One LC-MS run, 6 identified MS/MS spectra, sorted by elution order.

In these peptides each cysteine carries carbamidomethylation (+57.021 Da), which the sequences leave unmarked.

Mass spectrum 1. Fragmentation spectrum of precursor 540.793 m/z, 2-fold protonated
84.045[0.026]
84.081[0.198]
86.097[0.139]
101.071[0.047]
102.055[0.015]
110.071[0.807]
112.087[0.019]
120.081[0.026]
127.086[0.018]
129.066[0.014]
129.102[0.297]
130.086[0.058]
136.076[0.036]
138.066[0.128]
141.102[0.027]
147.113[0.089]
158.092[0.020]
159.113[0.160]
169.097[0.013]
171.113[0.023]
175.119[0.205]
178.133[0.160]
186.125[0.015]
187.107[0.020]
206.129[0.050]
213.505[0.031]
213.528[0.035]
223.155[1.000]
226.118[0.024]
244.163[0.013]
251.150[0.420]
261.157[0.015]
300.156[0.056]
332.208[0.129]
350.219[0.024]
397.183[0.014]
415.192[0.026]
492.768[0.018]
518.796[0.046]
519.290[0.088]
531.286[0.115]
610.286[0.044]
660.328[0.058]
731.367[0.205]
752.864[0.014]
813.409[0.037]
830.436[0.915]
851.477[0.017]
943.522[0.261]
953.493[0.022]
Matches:
1) HIVAEVQER (prob. 99%)
Fragment assignments: 175.119 y1; 531.286 y4; 660.328 y5; 731.367 y6; 830.436 y7; 943.522 y8; 251.150 b2; 350.219 b3; 158.092 y1-NH3; 415.192 y3-NH3; 813.409 y7-NH3; 332.208 b3-H2O; 223.155 a2; 171.113 int. VA; 300.156 int. VAE; 84.045 E-H2O immonium; 86.097 L/I immonium; 101.071 Q immonium; 102.055 E immonium; 110.071 H immonium; 112.087 R-NH3 immonium

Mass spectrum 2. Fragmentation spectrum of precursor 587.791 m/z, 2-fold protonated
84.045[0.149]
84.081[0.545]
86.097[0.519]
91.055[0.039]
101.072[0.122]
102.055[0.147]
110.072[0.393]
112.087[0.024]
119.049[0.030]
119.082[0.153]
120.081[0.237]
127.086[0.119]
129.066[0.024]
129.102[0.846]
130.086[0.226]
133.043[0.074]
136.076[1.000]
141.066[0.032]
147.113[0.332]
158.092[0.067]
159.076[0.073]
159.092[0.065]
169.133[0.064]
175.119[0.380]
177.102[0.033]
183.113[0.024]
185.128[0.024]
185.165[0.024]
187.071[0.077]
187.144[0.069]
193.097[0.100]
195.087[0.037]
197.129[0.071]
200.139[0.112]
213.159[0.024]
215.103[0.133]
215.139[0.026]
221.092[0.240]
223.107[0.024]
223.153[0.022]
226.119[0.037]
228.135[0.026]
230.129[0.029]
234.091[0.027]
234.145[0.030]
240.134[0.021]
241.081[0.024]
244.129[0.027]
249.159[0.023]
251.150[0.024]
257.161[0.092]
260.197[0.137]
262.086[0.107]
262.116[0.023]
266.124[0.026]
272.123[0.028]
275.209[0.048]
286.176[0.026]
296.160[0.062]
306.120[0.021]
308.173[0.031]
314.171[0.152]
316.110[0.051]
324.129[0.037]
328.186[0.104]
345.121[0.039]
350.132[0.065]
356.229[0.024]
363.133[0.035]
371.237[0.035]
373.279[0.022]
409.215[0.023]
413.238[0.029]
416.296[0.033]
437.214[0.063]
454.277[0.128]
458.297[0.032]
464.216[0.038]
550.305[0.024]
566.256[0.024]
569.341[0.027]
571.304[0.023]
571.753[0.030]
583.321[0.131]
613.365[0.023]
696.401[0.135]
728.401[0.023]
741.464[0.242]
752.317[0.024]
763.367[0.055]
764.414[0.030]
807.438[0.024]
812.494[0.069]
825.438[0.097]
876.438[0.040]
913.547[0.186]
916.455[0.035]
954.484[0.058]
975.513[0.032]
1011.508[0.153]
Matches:
1) YGEEIEGHIK (prob. 99%)
Fragment assignments: 147.113 y1; 260.197 y2; 454.277 y4; 583.321 y5; 696.401 y6; 825.438 y7; 954.484 y8; 1011.508 y9; 221.092 b2; 350.132 b3; 129.102 y1-H2O; 130.086 y1-NH3; 807.438 y7-H2O; 193.097 a2; 306.120 int. EGH-H2O; 308.173 int. GHI; 324.129 int. EGH; 437.214 int. IEGH; 84.045 E-H2O immonium; 84.081 K-NH3 immonium; 86.097 L/I immonium; 102.055 E immonium; 110.072 H immonium; 136.076 Y immonium

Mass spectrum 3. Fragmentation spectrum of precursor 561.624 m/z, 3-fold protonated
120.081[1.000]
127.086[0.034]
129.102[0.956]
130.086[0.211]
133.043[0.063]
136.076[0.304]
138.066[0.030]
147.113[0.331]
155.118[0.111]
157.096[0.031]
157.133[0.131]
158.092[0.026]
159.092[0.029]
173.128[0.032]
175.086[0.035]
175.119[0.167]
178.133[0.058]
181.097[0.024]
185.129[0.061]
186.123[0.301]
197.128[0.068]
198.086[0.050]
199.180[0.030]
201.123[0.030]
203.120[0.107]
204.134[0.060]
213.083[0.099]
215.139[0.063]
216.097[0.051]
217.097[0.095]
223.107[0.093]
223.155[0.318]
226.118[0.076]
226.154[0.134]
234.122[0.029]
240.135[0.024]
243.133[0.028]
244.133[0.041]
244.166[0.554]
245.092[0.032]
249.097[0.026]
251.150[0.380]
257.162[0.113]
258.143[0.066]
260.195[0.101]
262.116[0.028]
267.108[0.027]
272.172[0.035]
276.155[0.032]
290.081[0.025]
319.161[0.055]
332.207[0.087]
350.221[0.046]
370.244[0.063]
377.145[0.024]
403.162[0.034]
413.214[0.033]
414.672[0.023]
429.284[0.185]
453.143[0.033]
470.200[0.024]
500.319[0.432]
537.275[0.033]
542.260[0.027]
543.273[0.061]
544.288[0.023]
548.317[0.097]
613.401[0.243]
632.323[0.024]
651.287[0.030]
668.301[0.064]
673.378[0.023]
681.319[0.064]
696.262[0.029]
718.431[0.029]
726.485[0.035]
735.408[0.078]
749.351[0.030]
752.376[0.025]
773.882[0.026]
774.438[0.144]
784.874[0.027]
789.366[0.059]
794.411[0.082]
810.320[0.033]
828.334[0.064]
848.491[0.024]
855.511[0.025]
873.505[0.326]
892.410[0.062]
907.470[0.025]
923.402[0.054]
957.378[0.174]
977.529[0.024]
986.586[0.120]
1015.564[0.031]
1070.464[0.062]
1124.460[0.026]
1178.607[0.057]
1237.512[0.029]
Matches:
1) FNDKYCELLAGKPK (prob. 99%)
Fragment assignments: 147.113 y1; 244.166 y2; 429.284 y4; 500.319 y5; 613.401 y6; 726.485 y7; 1015.564 y9; 1178.607 y10; 262.116 b2; 377.145 b3; 668.301 b5; 828.334 b6; 414.672 b6^2; 957.378 b7; 1070.464 b8; 129.102 y1-H2O; 130.086 y1-NH3; 226.154 y2-H2O; 245.092 b2-NH3; 651.287 b5-NH3; 810.320 b6-H2O; 234.122 a2; 257.162 int. AGK; 370.244 int. LAGK; 403.162 int. CEL; 453.143 int. YCE; 120.081 F immonium; 133.043 C(cam) immonium; 136.076 Y immonium

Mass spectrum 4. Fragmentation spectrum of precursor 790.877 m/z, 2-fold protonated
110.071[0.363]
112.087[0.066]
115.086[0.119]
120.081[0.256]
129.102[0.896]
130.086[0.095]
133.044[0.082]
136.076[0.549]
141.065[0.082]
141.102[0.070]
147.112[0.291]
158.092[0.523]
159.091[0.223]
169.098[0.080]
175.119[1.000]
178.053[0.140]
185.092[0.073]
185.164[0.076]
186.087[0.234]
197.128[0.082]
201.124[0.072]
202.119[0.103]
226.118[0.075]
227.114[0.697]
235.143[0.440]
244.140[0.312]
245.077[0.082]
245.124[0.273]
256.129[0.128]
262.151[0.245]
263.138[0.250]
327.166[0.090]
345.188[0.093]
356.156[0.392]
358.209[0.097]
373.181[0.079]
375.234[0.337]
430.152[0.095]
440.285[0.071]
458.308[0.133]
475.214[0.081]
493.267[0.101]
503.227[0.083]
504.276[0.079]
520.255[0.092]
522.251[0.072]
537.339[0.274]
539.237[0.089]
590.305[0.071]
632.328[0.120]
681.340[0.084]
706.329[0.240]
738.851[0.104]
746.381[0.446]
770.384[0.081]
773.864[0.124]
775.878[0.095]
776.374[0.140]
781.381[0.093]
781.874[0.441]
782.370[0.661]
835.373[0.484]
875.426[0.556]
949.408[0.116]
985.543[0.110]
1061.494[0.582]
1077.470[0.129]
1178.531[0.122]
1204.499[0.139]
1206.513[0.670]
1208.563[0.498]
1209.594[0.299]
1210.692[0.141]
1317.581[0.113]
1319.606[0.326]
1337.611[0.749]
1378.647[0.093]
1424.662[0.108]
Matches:
1) SREFWENQEISR (prob. 99%)
Fragment assignments: 175.119 y1; 262.151 y2; 375.234 y3; 504.276 y4; 632.328 y5; 746.381 y6; 875.426 y7; 1061.494 y8; 1208.563 y9; 1337.611 y10; 244.140 b2; 373.181 b3; 520.255 b4; 706.329 b5; 835.373 b6; 949.408 b7; 475.214 b7^2; 1077.470 b8; 539.237 b8^2; 1206.513 b9; 1319.606 b10; 158.092 y1-NH3; 245.124 y2-NH3; 358.209 y3-NH3; 522.251 y8-H2O^2; 738.851 y11-NH3^2; 227.114 b2-NH3; 356.156 b3-NH3; 503.227 b4-NH3; 345.188 a3; 781.874 precursor-H2O^2; 782.370 precursor-NH3^2; 201.124 int. IS; 112.087 R-NH3 immonium; 120.081 F immonium; 159.091 W immonium

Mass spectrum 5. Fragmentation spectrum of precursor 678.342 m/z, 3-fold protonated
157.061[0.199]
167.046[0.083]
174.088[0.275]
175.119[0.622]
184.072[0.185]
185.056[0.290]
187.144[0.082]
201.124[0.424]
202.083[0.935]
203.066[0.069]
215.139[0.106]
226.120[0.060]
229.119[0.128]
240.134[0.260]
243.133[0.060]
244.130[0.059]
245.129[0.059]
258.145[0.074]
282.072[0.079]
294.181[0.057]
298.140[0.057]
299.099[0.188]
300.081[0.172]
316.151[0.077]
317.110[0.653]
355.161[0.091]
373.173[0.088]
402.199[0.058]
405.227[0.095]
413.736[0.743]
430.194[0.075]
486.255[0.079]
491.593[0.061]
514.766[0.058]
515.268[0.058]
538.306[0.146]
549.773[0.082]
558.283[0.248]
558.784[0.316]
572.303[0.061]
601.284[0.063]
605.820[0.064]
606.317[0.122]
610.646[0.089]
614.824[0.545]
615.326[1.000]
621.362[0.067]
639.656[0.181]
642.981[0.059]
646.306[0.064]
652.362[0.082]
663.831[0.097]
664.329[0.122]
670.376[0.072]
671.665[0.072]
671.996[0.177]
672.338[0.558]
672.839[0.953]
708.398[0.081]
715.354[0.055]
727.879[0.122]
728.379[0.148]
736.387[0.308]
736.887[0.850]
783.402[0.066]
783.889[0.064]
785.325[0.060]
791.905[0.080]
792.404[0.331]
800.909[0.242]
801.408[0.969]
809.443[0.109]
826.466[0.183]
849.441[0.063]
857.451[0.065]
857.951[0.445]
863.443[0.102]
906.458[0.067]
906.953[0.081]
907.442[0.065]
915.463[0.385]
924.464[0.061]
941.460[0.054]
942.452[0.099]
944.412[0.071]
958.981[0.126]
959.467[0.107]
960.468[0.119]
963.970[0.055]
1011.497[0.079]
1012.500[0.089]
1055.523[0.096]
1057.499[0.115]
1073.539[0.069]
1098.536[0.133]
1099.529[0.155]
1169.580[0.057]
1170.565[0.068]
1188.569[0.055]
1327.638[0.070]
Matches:
1) LGGSERDVQDITSHPFFK (prob. 90%)
Fragment assignments: 294.181 y2; 538.306 y4; 863.443 y7; 960.468 y17^2; 942.452 b9; 1057.499 b10; 1170.565 b11; 1073.539 y9-H2O; 924.464 b9-H2O; 672.338 precursor-H2O^3

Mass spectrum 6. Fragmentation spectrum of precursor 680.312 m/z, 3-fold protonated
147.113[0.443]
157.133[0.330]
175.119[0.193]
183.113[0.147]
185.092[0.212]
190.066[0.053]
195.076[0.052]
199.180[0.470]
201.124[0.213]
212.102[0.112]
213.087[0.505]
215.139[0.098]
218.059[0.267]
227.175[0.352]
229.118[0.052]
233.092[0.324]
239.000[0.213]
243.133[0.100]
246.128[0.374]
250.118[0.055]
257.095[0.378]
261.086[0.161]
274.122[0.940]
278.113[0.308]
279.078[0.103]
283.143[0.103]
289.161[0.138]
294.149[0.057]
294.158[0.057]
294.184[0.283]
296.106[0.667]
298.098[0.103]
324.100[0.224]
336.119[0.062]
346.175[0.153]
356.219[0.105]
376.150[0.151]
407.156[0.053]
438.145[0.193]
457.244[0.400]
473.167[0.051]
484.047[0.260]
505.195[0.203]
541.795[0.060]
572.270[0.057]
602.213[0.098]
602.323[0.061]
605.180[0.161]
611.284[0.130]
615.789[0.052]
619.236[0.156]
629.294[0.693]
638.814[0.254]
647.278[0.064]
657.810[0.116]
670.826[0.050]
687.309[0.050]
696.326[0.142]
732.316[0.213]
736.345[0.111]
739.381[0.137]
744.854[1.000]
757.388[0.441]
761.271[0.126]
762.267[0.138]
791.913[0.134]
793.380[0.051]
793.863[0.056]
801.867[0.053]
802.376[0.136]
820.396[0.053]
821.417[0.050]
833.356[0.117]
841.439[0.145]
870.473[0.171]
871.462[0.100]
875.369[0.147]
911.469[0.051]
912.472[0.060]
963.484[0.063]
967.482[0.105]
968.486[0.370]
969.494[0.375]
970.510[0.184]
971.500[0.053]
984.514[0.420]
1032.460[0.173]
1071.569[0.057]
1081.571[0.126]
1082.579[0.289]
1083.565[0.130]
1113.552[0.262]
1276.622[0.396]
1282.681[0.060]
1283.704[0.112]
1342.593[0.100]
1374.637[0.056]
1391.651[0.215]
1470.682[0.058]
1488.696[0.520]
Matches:
1) LCYNPDYENLKGDYFK (prob. 99%)
Fragment assignments: 147.113 y1; 294.184 y2; 457.244 y3; 572.270 y4; 629.294 y5; 757.388 y6; 870.473 y7; 984.514 y8; 1113.552 y9; 1276.622 y10; 638.814 y10^2; 1391.651 y11; 696.326 y11^2; 1488.696 y12; 744.854 y12^2; 801.867 y13^2; 274.122 b2; 611.284 y5-H2O; 739.381 y6-H2O; 967.482 y8-NH3; 1470.682 y12-H2O; 736.345 y12-NH3^2; 246.128 a2; 336.119 int. GDY; 376.150 int. PDY; 407.156 int. YEN; 438.145 int. CYN; 505.195 int. PDYE; 619.236 int. PDYEN; 732.316 int. PDYENL

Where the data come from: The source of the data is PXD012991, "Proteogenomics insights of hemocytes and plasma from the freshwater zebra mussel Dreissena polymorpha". Sample organism: Dreissena polymorpha. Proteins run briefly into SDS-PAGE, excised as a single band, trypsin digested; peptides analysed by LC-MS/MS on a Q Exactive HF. The digest was prepared with trypsin.